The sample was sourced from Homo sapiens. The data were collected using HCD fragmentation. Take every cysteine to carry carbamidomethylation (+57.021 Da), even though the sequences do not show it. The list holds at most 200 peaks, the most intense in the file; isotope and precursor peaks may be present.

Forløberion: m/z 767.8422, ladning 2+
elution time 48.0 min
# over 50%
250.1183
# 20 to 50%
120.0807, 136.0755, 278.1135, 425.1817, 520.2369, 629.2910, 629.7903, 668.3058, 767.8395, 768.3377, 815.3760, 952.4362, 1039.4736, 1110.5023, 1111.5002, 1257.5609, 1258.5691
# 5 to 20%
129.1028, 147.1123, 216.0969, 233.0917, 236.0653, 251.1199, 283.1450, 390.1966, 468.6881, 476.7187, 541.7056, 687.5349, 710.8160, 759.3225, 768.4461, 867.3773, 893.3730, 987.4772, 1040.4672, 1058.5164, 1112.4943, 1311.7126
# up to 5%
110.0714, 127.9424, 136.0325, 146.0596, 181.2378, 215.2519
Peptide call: NYFASHFFMGGEK
Confidence: 0.99
Could also be: none
PTMs: none; Precursor mass error: -0.8 ppm; Intensity explained: 88%; Species: Homo sapiens; Measured neutral mass: 1533.670 Da; Stretches of unproven order: F8-M9, G10-E12
Annotation:
110.0714,Imm-H
120.0807,Imm-F
129.1028,y1-H2O
136.0755,Imm-Y
147.1123,y1
250.1183,a2
251.1199,a2+i
278.1135,b2
390.1966,y4
425.1817,b3
476.7187,y8(2+)
520.2369,y9(2+)
629.2910,y11(2+)
629.7903,y11(2+)+i
668.3058,y6
710.8160,y12(2+)
759.3225,p-NH3(2+)
767.8395,p(2+)
768.3377,p(2+)+i
815.3760,y7
867.3773,b7
952.4362,y8
1039.4736,y9
1110.5023,y10
1111.5002,y10+i
1112.4943,y10+2i
1257.5609,y11
1258.5691,y11+i